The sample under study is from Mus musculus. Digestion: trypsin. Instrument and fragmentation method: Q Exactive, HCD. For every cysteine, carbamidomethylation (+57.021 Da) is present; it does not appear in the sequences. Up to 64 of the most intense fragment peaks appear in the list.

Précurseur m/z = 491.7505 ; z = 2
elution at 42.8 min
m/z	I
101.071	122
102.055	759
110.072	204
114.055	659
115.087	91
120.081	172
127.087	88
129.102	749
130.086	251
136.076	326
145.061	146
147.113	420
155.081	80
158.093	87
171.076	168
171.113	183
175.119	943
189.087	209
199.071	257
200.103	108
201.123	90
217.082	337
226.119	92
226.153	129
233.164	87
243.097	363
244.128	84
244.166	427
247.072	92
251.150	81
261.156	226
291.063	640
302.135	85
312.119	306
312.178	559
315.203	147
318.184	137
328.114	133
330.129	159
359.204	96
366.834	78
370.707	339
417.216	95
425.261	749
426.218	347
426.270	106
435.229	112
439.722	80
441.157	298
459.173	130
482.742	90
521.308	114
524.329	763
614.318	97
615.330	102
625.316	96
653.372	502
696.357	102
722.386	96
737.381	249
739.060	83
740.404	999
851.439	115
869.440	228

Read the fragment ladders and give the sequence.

Precursor record: m/z 491.7505 | charge 2+ | neutral mass 981.486 Da.

Beginning at water plus a proton (19.018), read the y ions from the C-terminus:
y1 175.119: +156.101 = R
y2 312.178: +137.059 = H
y3 425.261: +113.083 = L/I
y4 524.329: +99.068 = V
y5 653.372: +129.043 = E
y6 740.404: +87.032 = S
y7 869.440: +129.036 = E
Final y -> MH+: 113.05 = A with the terminal +42.01

With a proton (1.007) as the starting point, the b ladder from the N-terminus reads:
b1 114.055: +113.048 = A with the terminal +42.01
b2 243.097: +129.042 = E
b3 330.129: +87.032 = S
b4 459.173: +129.044 = E

The peptide (ac)-AESEVLHR is the match, with a theoretical mass of 981.488 Da. The ladders do not distinguish L from I.

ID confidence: almost certain
Peak identities: 102.06 Imm-E, 110.07 Imm-H, 114.06 b1, 158.09 y1-NH3, 175.12 y1, 189.09 ES-CO internal, 199.07 ES-H2O internal, 217.08 ES internal, 243.10 b2, 251.15 LH internal, 302.14 a3, 312.12 b3-H2O, 312.18 y2, 318.18 y5-H2O++, 330.13 b3, 370.71 y6++, 425.26 y3, 426.22 y7-H2O++, 435.23 y7++, 441.16 b4-H2O, 459.17 b4, 482.74 p-H2O++, 524.33 y4, 653.37 y5, 740.40 y6, 851.44 y7-H2O, 869.44 y7